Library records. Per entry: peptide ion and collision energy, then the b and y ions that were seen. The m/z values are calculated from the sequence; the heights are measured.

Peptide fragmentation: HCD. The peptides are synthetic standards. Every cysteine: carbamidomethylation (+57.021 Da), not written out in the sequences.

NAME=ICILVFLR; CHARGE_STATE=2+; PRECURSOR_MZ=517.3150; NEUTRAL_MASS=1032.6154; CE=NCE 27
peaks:
175.119: 4.00 "y1"
274.122: 62.99 "b2"
387.206: 18.99 "b3"
435.271: 15.00 "y3"
460.773: 13.00 "y7++"
534.340: 13.00 "y4"
647.424: 58.98 "y5"
760.508: 100.00 "y6"
920.539: 35.01 "y7"
//

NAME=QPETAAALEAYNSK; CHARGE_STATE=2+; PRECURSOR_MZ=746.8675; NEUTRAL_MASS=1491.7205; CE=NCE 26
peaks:
147.113: 5.63 "y1"
226.119: 2.82 "b2"
234.145: 12.67 "y2"
348.188: 16.91 "y3"
355.161: 5.63 "b3"
511.251: 18.31 "y4"
569.791: 1.41 "y11++"
582.288: 32.40 "y5"
682.838: 7.04 "y13++"
711.331: 45.07 "y6"
824.415: 57.76 "y7"
895.452: 76.07 "y8"
966.489: 100.00 "y9"
1037.526: 38.04 "y10"
1138.574: 14.09 "y11"
1267.616: 14.09 "y12"
//

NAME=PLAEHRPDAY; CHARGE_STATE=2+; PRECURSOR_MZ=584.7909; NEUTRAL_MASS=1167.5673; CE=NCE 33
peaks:
182.081: 20.00 "y1"
211.144: 33.01 "b2"
253.118: 2.00 "y2"
282.181: 13.00 "b3"
379.683: 6.00 "y6++"
411.224: 7.00 "b4"
444.204: 3.00 "y7++"
458.735: 17.00 "b8++"
465.198: 6.00 "y4"
479.723: 18.99 "y8++"
494.254: 11.00 "b9++"
536.265: 24.00 "y9++"
548.283: 2.00 "b5"
621.299: 11.00 "y5"
704.384: 7.00 "b6"
758.358: 47.00 "y6"
887.401: 27.00 "y7"
916.464: 2.00 "b8"
958.438: 100.00 "y8"
1071.522: 30.00 "y9"
//

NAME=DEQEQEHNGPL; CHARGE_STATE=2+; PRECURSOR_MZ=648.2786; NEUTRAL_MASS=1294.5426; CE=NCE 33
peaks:
229.155: 100.00 "y2"
245.077: 87.01 "b2"
286.176: 18.01 "y3"
373.135: 37.99 "b3"
400.219: 10.00 "y4"
502.178: 18.01 "b4"
526.244: 3.00 "y9++"
534.205: 6.00 "b9++"
537.278: 42.99 "y5"
630.237: 2.00 "b5"
666.321: 25.00 "y6"
794.379: 24.00 "y7"
896.338: 6.00 "b7"
923.422: 39.99 "y8"
1010.381: 5.00 "b8"
1051.480: 10.00 "y9"
1067.402: 22.00 "b9"
//